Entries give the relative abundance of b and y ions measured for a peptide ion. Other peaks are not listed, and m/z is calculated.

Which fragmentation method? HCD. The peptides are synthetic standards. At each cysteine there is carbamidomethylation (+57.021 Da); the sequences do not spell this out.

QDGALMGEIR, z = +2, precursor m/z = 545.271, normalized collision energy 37
```text
175.119 999 <y1>
244.093 167 <b2>
288.203 577 <y2>
301.114 50 <b3>
372.151 37 <b4>
417.246 47 <y3>
474.267 685 <y4>
605.308 927 <y5>
718.392 514 <y6>
789.429 91 <y7>
846.450 486 <y8>
961.477 178 <y9>
```

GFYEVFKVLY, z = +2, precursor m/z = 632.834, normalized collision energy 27
```text
182.081 845 <y1>
205.097 204 <b2>
295.165 312 <y2>
368.160 269 <b3>
384.736 11 <y6^2>
394.234 33 <y3>
436.221 69 <b7^2>
485.755 12 <b8^2>
497.203 231 <b4>
522.329 195 <y4>
530.789 168 <y8^2>
596.271 231 <b5>
669.397 590 <y5>
743.340 196 <b6>
768.465 504 <y6>
871.435 169 <b7>
897.508 408 <y7>
970.503 999 <b8>
1060.571 230 <y8>
1083.587 484 <b9>
```

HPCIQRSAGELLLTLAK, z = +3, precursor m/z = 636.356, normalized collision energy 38
```text
147.113 999 <y1>
218.150 917 <y2>
235.119 969 <b2>
331.234 119 <y3>
432.282 128 <y4>
545.366 90 <y5>
568.767 527 <b10^2>
625.309 799 <b11^2>
681.851 864 <b12^2>
738.393 144 <b13^2>
788.917 128 <b14^2>
885.501 135 <y16^2>
```

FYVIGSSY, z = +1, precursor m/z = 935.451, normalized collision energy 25
```text
182.081 15 <y1>
269.113 58 <y2>
311.139 518 <b2>
356.145 47 <y3>
410.207 999 <b3>
413.167 55 <y4>
523.292 158 <b4>
526.251 531 <y5>
580.313 125 <b5>
625.319 142 <y6>
667.345 89 <b6>
754.377 43 <b7>
788.383 8 <y7>
```

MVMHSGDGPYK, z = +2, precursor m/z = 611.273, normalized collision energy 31
```text
147.113 216 <y1>
231.116 655 <b2>
310.176 78 <y2>
362.157 51 <b3>
407.229 74 <y3>
408.162 9 <b8^2>
430.698 617 <y8^2>
456.689 36 <b9^2>
464.250 690 <y4>
496.219 840 <y9^2>
499.216 148 <b4>
545.753 234 <y10^2>
579.277 55 <y5>
586.248 87 <b5>
636.299 300 <y6>
643.269 16 <b6>
723.331 999 <y7>
758.296 261 <b7>
815.317 236 <b8>
860.390 806 <y8>
912.370 16 <b9>
991.430 799 <y9>
1075.434 117 <b10>
1090.499 120 <y10>
```

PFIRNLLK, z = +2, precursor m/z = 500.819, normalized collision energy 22
```text
147.113 834 <y1>
245.128 151 <b2>
260.197 138 <y2>
358.213 54 <b3>
371.224 380 <b6^2>
427.766 361 <b7^2>
514.314 37 <b4>
643.425 60 <y5>
741.441 316 <b6>
756.509 206 <y6>
854.525 999 <b7>
903.577 108 <y7>
```

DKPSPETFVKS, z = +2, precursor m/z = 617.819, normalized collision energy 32
```text
106.050 12 <y1>
234.145 382 <y2>
244.129 340 <b2>
333.213 55 <y3>
341.182 66 <b3>
378.182 19 <b7^2>
404.216 207 <y7^2>
428.214 45 <b4>
447.732 28 <y8^2>
451.716 4 <b8^2>
480.282 65 <y4>
496.258 382 <y9^2>
560.306 96 <y10^2>
565.298 13 <b10^2>
581.329 111 <y5>
654.309 25 <b6>
710.372 21 <y6>
755.357 49 <b7>
807.425 490 <y7>
894.457 180 <y8>
902.425 109 <b8>
991.509 999 <y9>
1001.494 164 <b9>
```

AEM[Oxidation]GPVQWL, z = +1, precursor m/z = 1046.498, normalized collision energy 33
```text
132.102 215 <y1>
201.087 365 <b2>
318.181 187 <y2>
348.122 818 <b3>
405.144 929 <b4>
446.240 328 <y3>
502.197 192 <b5>
601.265 999 <b6>
642.361 360 <y5>
699.382 174 <y6>
729.324 509 <b7>
846.418 100 <y7>
915.403 246 <b8>
```

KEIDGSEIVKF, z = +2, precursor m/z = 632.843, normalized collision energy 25
```text
166.086 83 <y1>
258.145 65 <b2>
294.181 859 <y2>
371.229 126 <b3>
380.180 11 <b7^2>
393.250 169 <y3>
436.722 41 <b8^2>
486.256 288 <b4>
504.274 6 <y9^2>
506.334 50 <y4>
543.277 16 <b5>
550.303 94 <b10^2>
568.795 5 <y10^2>
630.309 27 <b6>
635.376 15 <y5>
722.408 14 <y6>
759.352 142 <b7>
779.430 159 <y7>
872.436 348 <b8>
894.457 127 <y8>
971.504 999 <b9>
1007.541 232 <y9>
1099.599 41 <b10>
1136.583 244 <y10>
```

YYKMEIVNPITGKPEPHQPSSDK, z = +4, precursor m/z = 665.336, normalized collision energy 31
```text
147.113 131 <y1>
262.140 70 <y2>
327.134 112 <b2>
349.172 42 <y3>
399.691 26 <y7^2>
436.204 50 <y4>
448.217 421 <y8^2>
455.229 39 <b3>
464.236 26 <b7^2>
469.900 26 <y13^3>
512.738 87 <y9^2>
513.274 109 <b13^3>
521.257 103 <b8^2>
533.257 624 <y5>
539.946 419 <y15^3>
561.265 364 <y10^2>
569.784 49 <b9^2>
577.960 95 <y16^3>
586.269 63 <b4>
625.312 77 <y11^2>
626.326 54 <b10^2>
653.823 186 <y12^2>
661.315 223 <y6>
704.347 999 <y13^2>
705.360 320 <b12^2>
715.312 162 <b5>
735.372 32 <y20^3>
760.889 224 <y14^2>
778.070 106 <y21^3>
798.374 31 <y7>
809.415 737 <y15^2>
828.396 443 <b6>
832.425 26 <y22^3>
866.437 199 <y16^2>
882.455 32 <b15^2>
895.427 306 <y8>
915.971 48 <y17^2>
927.464 263 <b7>
972.513 30 <y18^2>
1024.469 82 <y9>
1041.507 294 <b8>
1102.554 44 <y20^2>
1121.522 544 <y10>
1306.639 47 <y12>
1407.686 39 <y13>
```

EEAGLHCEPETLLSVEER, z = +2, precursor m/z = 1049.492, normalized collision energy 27
```text
304.162 239 <y2>
637.294 339 <b6>
797.325 192 <b7>
799.878 775 <y13^2>
884.930 193 <y15^2>
920.449 636 <y16^2>
926.367 372 <b8>
1172.616 999 <y10>
1301.658 271 <y11>
1461.689 672 <y12>
1598.748 242 <y13>
```

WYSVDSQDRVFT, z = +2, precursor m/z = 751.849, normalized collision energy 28
```text
120.066 29 <y1>
267.134 114 <y2>
350.150 273 <b2>
437.182 144 <b3>
522.303 70 <y4>
536.250 4 <b4>
569.252 30 <b9^2>
577.278 6 <y10^2>
618.786 49 <b10^2>
637.330 61 <y5>
651.277 23 <b5>
658.810 6 <y11^2>
692.320 39 <b11^2>
765.389 57 <y6>
852.421 231 <y7>
967.448 391 <y8>
1066.516 187 <y9>
1137.496 30 <b9>
1153.548 999 <y10>
1236.564 59 <b10>
1316.612 161 <y11>
1383.633 7 <b11>
```

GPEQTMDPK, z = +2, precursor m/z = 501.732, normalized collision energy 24
```text
147.113 42 <y1>
155.081 97 <b2>
244.166 999 <y2>
284.124 76 <b3>
359.193 63 <y3>
412.183 75 <b4>
424.695 4 <y7^2>
473.221 54 <y8^2>
490.233 54 <y4>
513.230 44 <b5>
591.281 133 <y5>
644.271 26 <b6>
719.339 118 <y6>
759.298 463 <b7>
848.382 118 <y7>
```

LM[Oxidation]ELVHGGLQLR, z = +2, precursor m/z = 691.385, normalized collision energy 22
```text
175.119 204 <y1>
261.127 128 <b2>
390.169 113 <b3>
503.253 235 <b4>
561.325 117 <y10^2>
602.322 290 <b5>
634.843 108 <y11^2>
643.389 569 <y6>
739.381 260 <b6>
780.448 999 <y7>
879.516 446 <y8>
1121.643 110 <y10>
1207.650 84 <b11>
```